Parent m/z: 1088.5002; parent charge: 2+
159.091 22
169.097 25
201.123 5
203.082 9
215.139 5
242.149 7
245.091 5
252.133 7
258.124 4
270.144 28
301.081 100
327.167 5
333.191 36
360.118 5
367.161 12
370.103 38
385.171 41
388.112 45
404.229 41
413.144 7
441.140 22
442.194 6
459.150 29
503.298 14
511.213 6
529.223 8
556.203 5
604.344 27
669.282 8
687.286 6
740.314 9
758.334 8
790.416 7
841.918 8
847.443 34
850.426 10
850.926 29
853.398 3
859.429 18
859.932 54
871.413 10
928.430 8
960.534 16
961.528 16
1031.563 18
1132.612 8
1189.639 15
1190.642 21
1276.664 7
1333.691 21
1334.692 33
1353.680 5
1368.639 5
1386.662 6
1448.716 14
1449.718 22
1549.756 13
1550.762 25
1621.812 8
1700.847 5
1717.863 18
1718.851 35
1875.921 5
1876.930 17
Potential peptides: {"YDSAPATDGSGTALGWTVAWK + a sodium ion in place of a proton (+21.982 Da) (site open)": 0.90}
Protein match: Streptavidin (P22629); Position in protein: 84-104; Protein's organism: Streptomyces avidinii
Ions assigned: 301.081: b2, 388.112: b3, 385.171: internal-PATD, 404.229: y3, 370.103: b3-H2O, 333.191: y2, 847.443: y7, 1334.692: y13 isotope, 459.150: b4, 850.926: y17-NH3 2+, 270.144: internal-PAT, 604.344: y5, 169.097: internal-AP, 1449.718: y14 isotope, 159.091: Imm-W, 441.140: b4-H2O, 1190.642: y11 isotope, 1333.691: y13, 859.429: y17 2+, 1031.563: y9, 1717.863: y17, 960.534: y8, 1189.639: y11, 1448.716: y14, 503.298: y4, 1549.756: y15, 850.426: y17-H2O 2+, 1132.612: y10, 529.223: internal-PATDGS, 242.149: internal-ALG, 790.416: y6, 1276.664: y12, 252.133: internal-PAT-H2O, 442.194: internal-PATDG, 556.203: b5, 1875.921: y19, 327.167: internal-SAPA, 201.123: internal-TV, 360.118: a3, 1700.847: y17-NH3, 258.124: internal-AW

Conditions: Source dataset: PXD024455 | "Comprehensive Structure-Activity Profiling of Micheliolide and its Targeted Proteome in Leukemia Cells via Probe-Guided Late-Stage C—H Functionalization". Species of origin: Homo sapiens. Conditions of this sample: strain: M9-ENL1; material: cell lysate; extract: neutravidin pull-down with biotinylated micheliolide probe. The sample was digested using trypsin. Instrument used: Q Exactive Plus. Fragmentation used: HCD.